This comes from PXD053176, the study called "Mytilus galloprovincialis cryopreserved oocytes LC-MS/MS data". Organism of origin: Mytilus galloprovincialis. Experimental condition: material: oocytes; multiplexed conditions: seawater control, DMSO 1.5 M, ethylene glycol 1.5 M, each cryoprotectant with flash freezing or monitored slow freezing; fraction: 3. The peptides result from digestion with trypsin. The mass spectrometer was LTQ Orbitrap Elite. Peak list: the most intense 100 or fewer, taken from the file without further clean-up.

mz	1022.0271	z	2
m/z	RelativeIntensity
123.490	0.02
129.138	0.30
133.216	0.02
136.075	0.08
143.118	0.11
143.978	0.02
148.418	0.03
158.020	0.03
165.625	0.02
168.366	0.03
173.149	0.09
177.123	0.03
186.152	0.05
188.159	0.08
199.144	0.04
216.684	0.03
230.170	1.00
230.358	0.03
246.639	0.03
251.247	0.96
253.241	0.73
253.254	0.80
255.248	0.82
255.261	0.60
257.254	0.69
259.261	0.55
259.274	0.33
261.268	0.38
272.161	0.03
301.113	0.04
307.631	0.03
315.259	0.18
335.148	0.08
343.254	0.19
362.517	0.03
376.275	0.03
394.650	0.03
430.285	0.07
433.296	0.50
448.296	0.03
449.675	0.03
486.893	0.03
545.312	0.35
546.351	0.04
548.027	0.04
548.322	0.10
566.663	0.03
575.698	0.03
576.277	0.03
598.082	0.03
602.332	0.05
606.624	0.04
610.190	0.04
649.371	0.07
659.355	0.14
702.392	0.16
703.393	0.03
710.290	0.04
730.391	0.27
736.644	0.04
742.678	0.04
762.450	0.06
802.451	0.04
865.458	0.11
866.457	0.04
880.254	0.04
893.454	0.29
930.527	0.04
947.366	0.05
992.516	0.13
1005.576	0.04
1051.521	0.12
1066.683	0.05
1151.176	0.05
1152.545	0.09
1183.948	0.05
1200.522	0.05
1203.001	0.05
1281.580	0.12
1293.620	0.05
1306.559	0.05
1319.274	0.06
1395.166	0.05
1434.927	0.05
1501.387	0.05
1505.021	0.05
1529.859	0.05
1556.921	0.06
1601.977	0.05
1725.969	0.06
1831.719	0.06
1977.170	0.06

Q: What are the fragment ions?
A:
m/z 376.275: y1 +K(tmt)
m/z 433.296: y2 +G
m/z 548.322: y3 +N(deam)
m/z 649.371: y4 +T
m/z 762.450: y5 +I
m/z 1051.521: y7 +C(cam)E
m/z 343.254: b1 +(tmt)-L
m/z 430.285: b2 +S
m/z 545.312: b3 +D
m/z 602.332: b4 +G
m/z 659.355: b5 +G
m/z 730.391: b6 +A
m/z 893.454: b7 +Y
m/z 992.516: b8 +V
m/z 1152.545: b9 +C(cam)
m/z 315.259: a1
m/z 702.392: a6
m/z 865.458: a7
m/z 301.113: int(DGGA)
m/z 136.075: imm Y
m/z 230.170: whole tag
m/z 129.138: reporter
m/z 703.393: a6 M+1
m/z 866.457: a7 M+1

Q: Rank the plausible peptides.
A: (tmt)-LSDGGAYVC(cam)EITN(deam)GK(tmt) (very high, 99%)

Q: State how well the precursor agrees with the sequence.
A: That is an error of 0.0 ppm, since the calculated m/z is 1022.0271.

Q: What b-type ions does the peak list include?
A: b1, b2, b3, b4, b5, b6, b7, b8 and b9.

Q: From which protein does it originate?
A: Obscurin-RhoGEF (MGAL_10B050380, A0A8B6D3Z8), residues 2205 to 2219.